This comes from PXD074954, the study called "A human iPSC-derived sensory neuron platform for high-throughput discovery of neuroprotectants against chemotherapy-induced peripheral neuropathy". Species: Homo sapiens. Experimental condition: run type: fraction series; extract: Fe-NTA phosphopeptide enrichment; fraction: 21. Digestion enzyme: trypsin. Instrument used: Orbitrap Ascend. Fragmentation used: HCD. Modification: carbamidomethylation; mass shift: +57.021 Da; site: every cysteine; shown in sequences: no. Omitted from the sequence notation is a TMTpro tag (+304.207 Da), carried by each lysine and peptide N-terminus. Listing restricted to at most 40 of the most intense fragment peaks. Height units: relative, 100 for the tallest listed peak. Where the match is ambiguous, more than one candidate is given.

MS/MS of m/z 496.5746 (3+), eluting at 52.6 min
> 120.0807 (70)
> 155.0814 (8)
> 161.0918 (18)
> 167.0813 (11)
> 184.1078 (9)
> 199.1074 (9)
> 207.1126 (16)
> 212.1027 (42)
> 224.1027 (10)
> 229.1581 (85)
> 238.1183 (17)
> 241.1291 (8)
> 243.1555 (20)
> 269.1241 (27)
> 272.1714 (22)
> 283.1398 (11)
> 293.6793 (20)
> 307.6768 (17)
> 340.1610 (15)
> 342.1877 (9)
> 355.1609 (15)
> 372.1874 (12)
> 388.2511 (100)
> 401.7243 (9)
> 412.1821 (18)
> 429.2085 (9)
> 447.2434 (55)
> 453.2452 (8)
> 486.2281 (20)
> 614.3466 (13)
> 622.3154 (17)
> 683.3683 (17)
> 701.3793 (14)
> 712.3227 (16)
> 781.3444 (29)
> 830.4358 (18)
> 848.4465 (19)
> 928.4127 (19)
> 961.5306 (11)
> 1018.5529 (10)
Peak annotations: y2 (161.09), y4 (372.19), y5 (429.21), b1 (486.23), b3 (712.32), y4-NH3 (355.16), y5-NH3 (412.18), b3-H3PO4 (614.35), b4-H3PO4 (701.38), b4-H2O (781.34), b5-H3PO4 (848.45), b5-H2O (928.41), b6-H3PO4 (961.53), b7-H3PO4 (1018.55), internal GPN (269.12), internal PNA (283.14), internal GPNA (340.16), F immonium (120.08)
Assignment: T[Phospho]PESFLGPNAA, very high
Modified residues: phosphorylation on T1
Precursor error: -0.7 ppm
Bond coverage: 5 of 10
Measured neutral mass: 1486.702 Da
Stretches of unproven order: P2-E3, S4-L6, P8-N9